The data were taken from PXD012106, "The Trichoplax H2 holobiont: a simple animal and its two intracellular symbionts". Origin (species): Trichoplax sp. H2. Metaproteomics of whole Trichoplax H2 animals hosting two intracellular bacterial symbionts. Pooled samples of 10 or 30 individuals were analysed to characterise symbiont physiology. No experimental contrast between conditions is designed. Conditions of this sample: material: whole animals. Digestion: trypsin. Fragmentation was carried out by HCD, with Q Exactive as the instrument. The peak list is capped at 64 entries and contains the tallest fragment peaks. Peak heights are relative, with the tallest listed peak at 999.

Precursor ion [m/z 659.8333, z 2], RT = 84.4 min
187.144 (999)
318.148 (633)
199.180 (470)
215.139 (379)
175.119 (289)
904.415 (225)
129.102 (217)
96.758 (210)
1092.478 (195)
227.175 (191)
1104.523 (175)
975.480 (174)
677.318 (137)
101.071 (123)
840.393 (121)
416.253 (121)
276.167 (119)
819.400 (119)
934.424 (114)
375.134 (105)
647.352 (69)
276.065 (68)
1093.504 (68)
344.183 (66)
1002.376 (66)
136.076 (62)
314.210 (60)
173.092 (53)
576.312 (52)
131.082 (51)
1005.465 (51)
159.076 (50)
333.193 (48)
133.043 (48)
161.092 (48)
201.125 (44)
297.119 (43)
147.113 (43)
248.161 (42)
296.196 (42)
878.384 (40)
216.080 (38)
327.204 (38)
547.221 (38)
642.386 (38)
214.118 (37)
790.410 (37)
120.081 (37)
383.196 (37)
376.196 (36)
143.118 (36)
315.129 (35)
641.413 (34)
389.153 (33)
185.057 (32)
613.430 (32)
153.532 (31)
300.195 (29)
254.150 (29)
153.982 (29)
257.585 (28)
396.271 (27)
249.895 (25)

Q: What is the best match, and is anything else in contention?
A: ILSADGDATVSNR [very high]

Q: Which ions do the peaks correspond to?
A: y1 = 175.119 | a2 = 199.180 | b2 = 227.175 | b3-H2O = 296.196 | b3 = 314.210 | y3 = 376.196 | y5 = 576.312 | y6 = 647.352 | y8 = 819.400 | y9 = 934.424 | y10 = 1005.465 | y11 = 1092.478

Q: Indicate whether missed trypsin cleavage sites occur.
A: Missed cleavages: none.

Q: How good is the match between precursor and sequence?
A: Referenced to the computed m/z of 659.8335, the error is -0.3 ppm.